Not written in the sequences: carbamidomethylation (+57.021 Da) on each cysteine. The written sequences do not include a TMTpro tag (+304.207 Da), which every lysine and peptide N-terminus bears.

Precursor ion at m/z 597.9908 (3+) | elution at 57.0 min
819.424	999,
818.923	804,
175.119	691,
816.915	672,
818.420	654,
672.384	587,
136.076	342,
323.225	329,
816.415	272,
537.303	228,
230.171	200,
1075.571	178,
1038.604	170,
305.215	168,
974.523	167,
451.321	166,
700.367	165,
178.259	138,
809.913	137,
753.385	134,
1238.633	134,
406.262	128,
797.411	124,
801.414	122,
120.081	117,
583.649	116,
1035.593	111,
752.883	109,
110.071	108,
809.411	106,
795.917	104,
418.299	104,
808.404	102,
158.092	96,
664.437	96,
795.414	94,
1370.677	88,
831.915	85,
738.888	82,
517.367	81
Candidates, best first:
  TMYTYRPWTIR	99%
PTMs: only the fixed ones | Chemical formula: C77[13C]7H127N19[15N]2O20S | Calculated monoisotopic mass: 1790.9463 Da | Precursor error: +2.4 ppm | Intensity explained: 35% | Backbone bonds with an ion: 7 of 10 | Protein match: Methylmalonyl-CoA mutase, mitochondrial (Mmut, P16332) | Protein positions: 96-106 | Organism: Mus musculus | Termini: one end was not made by the enzyme
Labelled peaks:
- immonium Y, 136.076
- y(1)-17, 158.092
- y(1), 175.119
- cleaved tag, 305.215
- b(1), 406.262
- b(2), 537.303
- y(5), 672.384
- b(3), 700.367
- b(9)^2, 752.883
- b(9)^2+i, 753.385
- b(4), 801.414
- y(7)-17, 974.523
- y(8)-17, 1075.571
- y(9)-17, 1238.633

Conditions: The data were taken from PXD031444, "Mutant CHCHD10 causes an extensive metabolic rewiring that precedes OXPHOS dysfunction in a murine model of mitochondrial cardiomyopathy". Taxon: Mus musculus. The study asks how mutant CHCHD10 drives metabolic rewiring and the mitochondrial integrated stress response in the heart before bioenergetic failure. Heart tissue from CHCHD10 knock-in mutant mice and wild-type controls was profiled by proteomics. Digestion enzyme: trypsin. Spectra were recorded on Orbitrap Fusion Lumos using HCD fragmentation.